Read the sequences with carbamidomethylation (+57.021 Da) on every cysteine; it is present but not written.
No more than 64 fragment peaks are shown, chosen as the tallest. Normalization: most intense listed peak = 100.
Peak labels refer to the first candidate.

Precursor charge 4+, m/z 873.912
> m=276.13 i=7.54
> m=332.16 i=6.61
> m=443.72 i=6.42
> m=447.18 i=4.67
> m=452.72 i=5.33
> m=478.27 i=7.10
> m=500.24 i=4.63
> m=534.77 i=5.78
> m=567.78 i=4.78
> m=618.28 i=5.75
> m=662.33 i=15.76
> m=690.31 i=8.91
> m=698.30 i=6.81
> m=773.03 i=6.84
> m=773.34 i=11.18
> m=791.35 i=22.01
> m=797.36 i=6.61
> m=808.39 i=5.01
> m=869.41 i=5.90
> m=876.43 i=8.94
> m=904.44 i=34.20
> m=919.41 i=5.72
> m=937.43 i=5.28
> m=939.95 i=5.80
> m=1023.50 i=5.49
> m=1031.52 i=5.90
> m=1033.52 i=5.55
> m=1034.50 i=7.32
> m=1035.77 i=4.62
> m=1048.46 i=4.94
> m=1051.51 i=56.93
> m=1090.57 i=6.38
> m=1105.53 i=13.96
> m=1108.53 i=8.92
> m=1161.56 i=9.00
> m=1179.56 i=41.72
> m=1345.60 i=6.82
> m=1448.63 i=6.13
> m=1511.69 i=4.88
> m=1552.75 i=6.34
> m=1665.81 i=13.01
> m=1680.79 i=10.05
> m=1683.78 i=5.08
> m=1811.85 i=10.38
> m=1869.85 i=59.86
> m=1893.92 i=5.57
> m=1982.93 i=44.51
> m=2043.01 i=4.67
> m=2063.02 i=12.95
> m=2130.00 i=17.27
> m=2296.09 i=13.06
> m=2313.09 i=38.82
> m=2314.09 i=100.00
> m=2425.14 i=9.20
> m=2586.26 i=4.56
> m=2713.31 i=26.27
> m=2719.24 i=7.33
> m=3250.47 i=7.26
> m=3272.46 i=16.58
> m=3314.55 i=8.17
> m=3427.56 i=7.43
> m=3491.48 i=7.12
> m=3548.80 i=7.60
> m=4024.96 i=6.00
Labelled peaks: internal PSF (332.16); b7-H2O++ (443.72); b3-NH3 (447.18); b7++ (452.72); y4 (478.27); b5 (690.31); b6-H2O (773.34); b6 (791.35); p-H2O++++ (869.41); b7 (904.44); b8 (1051.51); b9-H2O (1161.56); b9 (1179.56); y14 (1552.75); b15 (1811.85); y17 (1869.85); y18 (1982.93); y19 (2130.00); y21-H2O (2296.09); y21 (2314.09); y22-NH3 (2425.14); b24-H2O (2719.24)
Best candidate: FRCPETLFQPSFIGMESAGIHETTYN[Deamidated]SIMK
Assignment confidence: 0.70

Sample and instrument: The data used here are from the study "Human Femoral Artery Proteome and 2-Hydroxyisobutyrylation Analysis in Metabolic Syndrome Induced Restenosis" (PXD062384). The sample comes from Homo sapiens. Digest: trypsin. Measured on timsTOF Pro. Multiply charged fragments may be listed at their singly charged m/z, since the data were charge-deconvoluted.